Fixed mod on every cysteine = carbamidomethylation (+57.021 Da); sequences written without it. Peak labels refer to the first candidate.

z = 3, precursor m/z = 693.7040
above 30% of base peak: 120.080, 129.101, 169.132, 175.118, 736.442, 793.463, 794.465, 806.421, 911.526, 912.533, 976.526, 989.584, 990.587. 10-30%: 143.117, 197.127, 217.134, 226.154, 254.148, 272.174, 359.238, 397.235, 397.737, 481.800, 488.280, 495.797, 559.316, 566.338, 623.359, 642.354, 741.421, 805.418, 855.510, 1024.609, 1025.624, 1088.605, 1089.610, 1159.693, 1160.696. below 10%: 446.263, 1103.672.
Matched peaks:
imm. F: 120.080
y1: 175.118
a2: 272.174
Peptide call: WLLYHELVLTTKEFMR
P(correct): 0.60
Other candidates: anything else (prob. 0.40)
Precursor neutral mass: 2078.090 Da

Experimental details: Taxon: Homo sapiens. TurboID streptavidin pull-down gel bands; reduction, alkylation, in-gel trypsin digestion. enzyme=trypsin. Frag. method: HCD.